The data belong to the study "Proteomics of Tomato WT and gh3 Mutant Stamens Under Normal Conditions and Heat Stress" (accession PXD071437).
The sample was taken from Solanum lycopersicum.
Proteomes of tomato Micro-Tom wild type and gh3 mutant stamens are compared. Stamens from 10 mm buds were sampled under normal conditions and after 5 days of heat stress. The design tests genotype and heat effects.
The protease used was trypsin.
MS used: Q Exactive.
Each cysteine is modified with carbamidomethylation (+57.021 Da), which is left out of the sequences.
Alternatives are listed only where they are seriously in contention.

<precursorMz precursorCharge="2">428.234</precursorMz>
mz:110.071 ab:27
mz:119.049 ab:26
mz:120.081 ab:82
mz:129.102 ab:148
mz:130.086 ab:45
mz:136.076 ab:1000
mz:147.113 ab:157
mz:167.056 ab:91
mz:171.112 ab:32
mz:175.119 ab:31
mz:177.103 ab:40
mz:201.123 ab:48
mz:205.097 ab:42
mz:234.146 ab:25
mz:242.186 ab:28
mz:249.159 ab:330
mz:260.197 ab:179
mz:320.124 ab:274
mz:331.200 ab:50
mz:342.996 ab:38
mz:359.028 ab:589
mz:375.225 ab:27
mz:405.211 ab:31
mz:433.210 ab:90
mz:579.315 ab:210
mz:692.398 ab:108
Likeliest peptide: YLGFDIK
Estimated confidence: 98%
Modifications: none
Intensity explained: 75%
Taxon: Solanum lycopersicum
Residues whose order the peaks leave open: G3-F4
Interpreted peaks:
mz:110.071 ab:27 "?"
mz:119.049 ab:26 "?"
mz:120.081 ab:82 "Imm-F"
mz:129.102 ab:148 "y(1)-H2O"
mz:130.086 ab:45 "y(1)-NH3"
mz:136.076 ab:1000 "Imm-Y"
mz:147.113 ab:157 "y(1)"
mz:167.056 ab:91 "?"
mz:171.112 ab:32 "int(LG)"
mz:175.119 ab:31 "?"
mz:177.103 ab:40 "int(GF-CO)"
mz:201.123 ab:48 "?"
mz:205.097 ab:42 "int(GF)"
mz:234.146 ab:25 "?"
mz:242.186 ab:28 "y(2)-H2O"
mz:249.159 ab:330 "a(2)"
mz:260.197 ab:179 "y(2)"
mz:320.124 ab:274 "int(GFD)"
mz:331.200 ab:50 "?"
mz:342.996 ab:38 "?"
mz:359.028 ab:589 "?"
mz:375.225 ab:27 "y(3)"
mz:405.211 ab:31 "?"
mz:433.210 ab:90 "int(LGFD)"
mz:579.315 ab:210 "y(5)"
mz:692.398 ab:108 "y(6)"